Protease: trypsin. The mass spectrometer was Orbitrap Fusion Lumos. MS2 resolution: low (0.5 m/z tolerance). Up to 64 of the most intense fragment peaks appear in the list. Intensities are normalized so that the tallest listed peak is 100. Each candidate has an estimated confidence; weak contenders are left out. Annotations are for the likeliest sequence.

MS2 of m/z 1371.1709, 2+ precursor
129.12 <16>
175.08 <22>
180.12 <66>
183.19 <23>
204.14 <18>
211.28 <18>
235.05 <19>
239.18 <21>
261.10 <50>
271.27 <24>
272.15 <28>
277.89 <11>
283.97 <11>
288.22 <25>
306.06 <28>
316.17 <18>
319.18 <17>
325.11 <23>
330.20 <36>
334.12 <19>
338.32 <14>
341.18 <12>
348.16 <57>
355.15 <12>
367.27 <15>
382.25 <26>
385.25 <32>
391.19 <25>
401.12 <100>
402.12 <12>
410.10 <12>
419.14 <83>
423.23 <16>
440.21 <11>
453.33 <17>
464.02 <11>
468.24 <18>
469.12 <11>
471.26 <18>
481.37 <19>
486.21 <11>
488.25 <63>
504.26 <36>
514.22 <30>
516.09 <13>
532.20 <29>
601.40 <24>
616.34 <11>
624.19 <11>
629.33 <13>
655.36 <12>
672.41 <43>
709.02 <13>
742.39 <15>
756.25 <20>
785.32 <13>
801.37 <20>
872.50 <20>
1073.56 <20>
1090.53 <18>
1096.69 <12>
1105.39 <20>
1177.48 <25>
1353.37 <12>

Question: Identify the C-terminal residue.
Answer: Arginine (R).

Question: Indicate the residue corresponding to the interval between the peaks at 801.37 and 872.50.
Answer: Observed 71.13, residue mass 71.04, matched to alanine (A).

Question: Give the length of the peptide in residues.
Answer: A total of 24 residues.

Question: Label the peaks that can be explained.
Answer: [(175.08, "y1 +R"), (288.22, "y2 +L"), (488.25, "y4 +SL"), (601.40, "y5 +I"), (672.41, "y6 +A"), (801.37, "y7 +E"), (872.50, "y8 +A"), (1090.53, "y9 +W[Dioxidation]"), (1177.48, "y10 +S"), (785.32, "y13^2 +DNY"), (261.10, "b2 +LM[Oxidation]"), (348.16, "b3 +S"), (419.14, "b4 +A"), (532.20, "b5 +I"), (629.33, "b6 +P"), (742.39, "b7 +L"), (471.26, "y4-NH3"), (655.36, "y6-NH3"), (1073.56, "y9-NH3"), (330.20, "b3-H2O"), (514.22, "b5-H2O"), (391.19, "a4"), (504.26, "a5"), (401.12, "b4-H2O or y3")]

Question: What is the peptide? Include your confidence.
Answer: LM[Oxidation]SAIPLNGVC[Carbamidomethyl]DNYSW[Dioxidation]AEAISLLR
Match confidence: strong
Could also be: nothing close

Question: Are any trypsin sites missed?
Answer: No missed cleavages.

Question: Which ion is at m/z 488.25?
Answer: Identity of m/z 488.25: y4 - the last 4 residues (SLLR), charge 1+.